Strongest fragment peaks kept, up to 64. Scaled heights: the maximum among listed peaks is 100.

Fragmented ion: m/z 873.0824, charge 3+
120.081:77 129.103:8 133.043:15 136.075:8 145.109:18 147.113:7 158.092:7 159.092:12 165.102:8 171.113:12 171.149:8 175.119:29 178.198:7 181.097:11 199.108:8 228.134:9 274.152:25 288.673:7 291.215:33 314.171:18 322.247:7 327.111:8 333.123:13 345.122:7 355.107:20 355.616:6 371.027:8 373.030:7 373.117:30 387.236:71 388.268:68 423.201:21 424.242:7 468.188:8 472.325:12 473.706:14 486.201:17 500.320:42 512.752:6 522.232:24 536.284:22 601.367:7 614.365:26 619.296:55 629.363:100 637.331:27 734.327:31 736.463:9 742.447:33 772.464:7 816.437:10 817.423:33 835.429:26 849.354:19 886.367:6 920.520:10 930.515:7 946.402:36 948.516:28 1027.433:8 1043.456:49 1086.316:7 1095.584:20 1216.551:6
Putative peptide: [+144.1021]-YN[+0.9840]LTPTIFFC[+57.0215]ATPPDDGNLC[+57.0215]R
Posterior probability: 90%
Elemental formula: C113[13C]3H173N28[15N]O36S2 | Calculated mass: 2616.2110 Da | Cleavages seen: 12 of 20 | Species: Mus musculus | Measured neutral mass: 2616.225 Da
Peak labels: immonium F (120.081), immonium C(cam) (133.043), immonium Y (136.075), cleaved tag (145.109), y_1-NH3 (158.092), int. TP-CO (171.113), y_1 (175.119), int. TP-H2O (181.097), int. TP (199.108), int. NL (228.134), int. C[+57.0215]AT (333.123), b_2 (423.201), y_8^2+ (473.706), y_9^2+ (522.232), b_3 (536.284), y_5 (619.296), b_4 (637.331), y_6 (734.327), b_6-H2O (817.423), b_6 (835.429), y_7 (849.354), a_7 (920.520), y_8 (946.402), b_7 (948.516), y_9 (1043.456), b_8 (1095.584)

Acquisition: Organism of origin: Mus musculus. Conditions of this sample: material: sperm; itraq mix: Cmtm4 knockout and wild type. Digested with trypsin. Recorded on Q Exactive.